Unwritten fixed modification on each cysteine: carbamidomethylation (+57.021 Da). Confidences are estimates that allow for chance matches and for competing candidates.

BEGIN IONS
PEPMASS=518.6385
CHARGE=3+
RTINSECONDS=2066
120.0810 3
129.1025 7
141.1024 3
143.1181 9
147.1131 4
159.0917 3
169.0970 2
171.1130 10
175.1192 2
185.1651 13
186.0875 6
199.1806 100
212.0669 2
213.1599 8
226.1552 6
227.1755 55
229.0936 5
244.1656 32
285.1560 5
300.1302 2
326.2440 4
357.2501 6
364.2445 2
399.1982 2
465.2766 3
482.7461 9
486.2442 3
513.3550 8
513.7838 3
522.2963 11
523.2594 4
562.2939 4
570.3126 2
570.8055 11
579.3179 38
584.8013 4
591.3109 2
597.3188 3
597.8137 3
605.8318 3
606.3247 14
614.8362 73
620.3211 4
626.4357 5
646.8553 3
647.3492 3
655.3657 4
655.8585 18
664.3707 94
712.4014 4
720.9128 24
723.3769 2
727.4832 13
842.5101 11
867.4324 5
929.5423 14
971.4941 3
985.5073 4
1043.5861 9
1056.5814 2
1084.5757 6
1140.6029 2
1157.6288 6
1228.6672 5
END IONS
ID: ILVANNSDTLRLPK (0.99)
Calculated monoisotopic mass: 1552.8937 Da; Mass error: -0.0 ppm; Intensity explained: 89%; Observed mass: 1552.894 Da; Residues whose order the peaks leave open: none
Peak annotations: y1-H2O (129.1025), internal VA-CO (143.1181), y1 (147.1131), internal VA (171.1130), internal LV-CO (185.1651), internal AN (186.0875), a2 (199.1806), internal LV (213.1599), y2-H2O (226.1552), b2 (227.1755), internal NN (229.0936), y2 (244.1656), internal VAN (285.1560), internal ANN (300.1302), b3 (326.2440), y3 (357.2501), y6 2+ (364.2445), internal VANN (399.1982), y8 2+ (465.2766), y4 (513.3550), y9-NH3 2+ (513.7838), y9 2+ (522.2963), y10-H2O 2+ (570.3126), y10-NH3 2+ (570.8055), y10 2+ (579.3179), y11-H2O 2+ (605.8318), y11-NH3 2+ (606.3247), y11 2+ (614.8362), y5 (626.4357), y12-H2O 2+ (655.3657), y12-NH3 2+ (655.8585), y12 2+ (664.3707), b7 (712.4014), y13 2+ (720.9128), y6 (727.4832), y7 (842.5101), y8 (929.5423), y9 (1043.5861), y10-NH3 (1140.6029), y10 (1157.6288), y11 (1228.6672)

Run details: Sample conditions: run type: standard. The experiment used HCD for fragmentation. Material: synthetic peptides.